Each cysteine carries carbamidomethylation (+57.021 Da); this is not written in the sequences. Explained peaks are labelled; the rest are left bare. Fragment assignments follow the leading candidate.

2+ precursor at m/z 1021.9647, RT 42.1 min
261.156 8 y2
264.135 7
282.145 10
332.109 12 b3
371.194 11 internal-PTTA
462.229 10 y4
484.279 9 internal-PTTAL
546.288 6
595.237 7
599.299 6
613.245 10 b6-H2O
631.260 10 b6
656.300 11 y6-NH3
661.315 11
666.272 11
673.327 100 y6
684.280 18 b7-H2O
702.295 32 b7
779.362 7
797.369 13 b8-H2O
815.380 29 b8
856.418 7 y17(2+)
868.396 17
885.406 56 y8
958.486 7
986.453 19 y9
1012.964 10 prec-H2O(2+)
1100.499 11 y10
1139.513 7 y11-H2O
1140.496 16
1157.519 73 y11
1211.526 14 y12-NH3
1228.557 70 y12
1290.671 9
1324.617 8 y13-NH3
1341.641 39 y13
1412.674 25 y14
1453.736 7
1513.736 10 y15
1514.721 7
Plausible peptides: {"TDDPTTALAGNTPDPNSNNK": "99%"}
Elemental formula: C82H131N25O36; Mass error: -2.0 ppm; Matched intensity: 83%; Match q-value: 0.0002; Protein match: FHA domain-containing protein (F7D13_09000, A0ABX6EHC4); Precursor neutral mass: 2041.915 Da

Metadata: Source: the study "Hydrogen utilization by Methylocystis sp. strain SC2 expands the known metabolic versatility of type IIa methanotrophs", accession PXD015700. The sample is from Methylocystis hydrogenophila. The protein sample was treated with trypsin for digestion. Spectra were acquired on Q Exactive.